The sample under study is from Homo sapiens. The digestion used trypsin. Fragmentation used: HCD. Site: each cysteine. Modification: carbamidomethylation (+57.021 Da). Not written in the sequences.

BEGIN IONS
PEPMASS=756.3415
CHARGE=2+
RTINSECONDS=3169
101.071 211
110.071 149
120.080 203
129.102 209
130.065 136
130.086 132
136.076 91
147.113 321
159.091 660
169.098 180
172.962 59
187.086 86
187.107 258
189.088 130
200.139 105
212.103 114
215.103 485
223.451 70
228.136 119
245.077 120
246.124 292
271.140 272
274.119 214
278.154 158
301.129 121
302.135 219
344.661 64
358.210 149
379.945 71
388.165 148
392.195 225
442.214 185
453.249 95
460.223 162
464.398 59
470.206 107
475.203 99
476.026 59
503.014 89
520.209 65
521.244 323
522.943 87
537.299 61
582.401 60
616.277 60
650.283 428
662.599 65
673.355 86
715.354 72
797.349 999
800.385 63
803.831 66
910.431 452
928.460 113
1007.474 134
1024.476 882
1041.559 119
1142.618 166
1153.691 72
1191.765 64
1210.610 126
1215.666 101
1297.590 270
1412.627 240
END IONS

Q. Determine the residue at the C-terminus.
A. It is lysine (K).

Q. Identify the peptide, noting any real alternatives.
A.
#1 VDSWNLFEENMK	99%

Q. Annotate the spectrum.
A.
y6: 797.349
y8: 1024.476
imm. W: 159.091
b2: 215.103
y7: 910.431
y5: 650.283
y4: 521.244
y1: 147.113
internal SW-CO: 246.124
y10: 1297.590
a2: 187.107
y11: 1412.627
y3: 392.195
b3: 302.135
internal SW: 274.119
y1-H2O: 129.102
imm. F: 120.080
y2: 278.154
internal SWN: 388.165
y1-NH3: 130.086
internal WN: 301.129
internal NL: 228.136
b4-H2O: 470.206
internal NL-CO: 200.139
internal FEEN: 520.209

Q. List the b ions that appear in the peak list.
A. b2 and b3.

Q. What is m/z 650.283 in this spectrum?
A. mz=650.283; ion=y5; description=the last 5 residues (EENMK), charge 1+

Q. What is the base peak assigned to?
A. The ion at m/z 797.349 is y6, corresponding to the last 6 residues (FEENMK), charge 1+.

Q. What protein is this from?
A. Protein prune homolog 2 (PRUNE2, Q8WUY3), residues 916 to 927.